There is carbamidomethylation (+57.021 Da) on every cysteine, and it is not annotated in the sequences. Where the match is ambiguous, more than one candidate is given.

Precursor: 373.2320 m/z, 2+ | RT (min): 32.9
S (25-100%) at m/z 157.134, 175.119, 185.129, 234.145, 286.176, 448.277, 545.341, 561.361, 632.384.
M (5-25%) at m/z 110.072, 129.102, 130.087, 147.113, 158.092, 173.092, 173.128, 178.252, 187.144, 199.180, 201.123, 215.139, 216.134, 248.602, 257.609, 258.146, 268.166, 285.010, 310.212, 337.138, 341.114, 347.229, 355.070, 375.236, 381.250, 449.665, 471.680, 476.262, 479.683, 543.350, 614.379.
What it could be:
* LSGLLSR (near certain, 99%)
Mods: none
Calculated mass: 744.4494 Da
Mass error: +0.1 ppm
Intensity explained: 17%
Neutral mass: 744.449 Da
Peak assignments:
y1-NH3+ 158.09
a2+ 173.13
y1+ 175.12
b2+ 201.12
b3+ 258.15
y3+ 375.24
y5+ 545.34

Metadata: Species of origin: Moorella thermoacetica ATCC 39073. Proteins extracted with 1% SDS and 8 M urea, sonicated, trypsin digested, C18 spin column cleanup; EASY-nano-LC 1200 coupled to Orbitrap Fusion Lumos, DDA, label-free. Sample details: strain: ATCC 39073. Digestion of the proteins employed trypsin. Spectra from Orbitrap Fusion Lumos, fragmentation method HCD.